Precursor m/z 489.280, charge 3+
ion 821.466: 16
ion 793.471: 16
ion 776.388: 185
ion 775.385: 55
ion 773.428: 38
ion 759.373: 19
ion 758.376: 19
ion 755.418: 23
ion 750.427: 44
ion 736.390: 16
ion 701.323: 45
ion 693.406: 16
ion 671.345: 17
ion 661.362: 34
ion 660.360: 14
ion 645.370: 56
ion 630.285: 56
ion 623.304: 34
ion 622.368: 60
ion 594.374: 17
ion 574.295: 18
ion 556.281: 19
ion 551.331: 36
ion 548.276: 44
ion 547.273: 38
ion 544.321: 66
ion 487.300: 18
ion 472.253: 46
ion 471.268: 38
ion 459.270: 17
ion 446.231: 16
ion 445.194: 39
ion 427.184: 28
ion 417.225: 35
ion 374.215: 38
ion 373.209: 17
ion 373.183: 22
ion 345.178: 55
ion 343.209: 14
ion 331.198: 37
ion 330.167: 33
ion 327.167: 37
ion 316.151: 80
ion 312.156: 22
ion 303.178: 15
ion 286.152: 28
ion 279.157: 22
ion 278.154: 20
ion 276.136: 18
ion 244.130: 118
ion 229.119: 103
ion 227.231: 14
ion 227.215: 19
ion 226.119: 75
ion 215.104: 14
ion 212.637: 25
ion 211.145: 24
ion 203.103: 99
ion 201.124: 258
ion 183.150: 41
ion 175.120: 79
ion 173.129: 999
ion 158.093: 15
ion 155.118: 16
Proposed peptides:
  TRPPVAAGATGLAQR: near certain
Calculated monoisotopic mass: 1464.8161 Da
Share of listed intensity explained: 16%
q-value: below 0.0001
From protein: Medium-chain specific acyl-CoA dehydrogenase, mitochondrial (acadm, A2CG95)
Position in protein: 285-299
Organism: Danio rerio
Observed mass: 1464.818 Da
Order not fixed by the main ion series: T1-V5
Peak identities: y1 175.120 | y2 303.178 | y3 374.215 | y4 487.300 | y5 544.321 | y6 645.370 | y8 773.428 | b5 551.331 | b6 622.368 | b7 693.406 | b8 750.427 | b9 821.466 | y1-NH3 158.093 | y2-NH3 286.152 | y8-H2O 755.418 | a6 594.374 | a9 793.471

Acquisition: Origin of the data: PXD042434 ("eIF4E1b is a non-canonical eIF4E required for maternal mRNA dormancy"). Taxon: Danio rerio. The enzyme used for digestion was trypsin. Precursors were fragmented using HCD.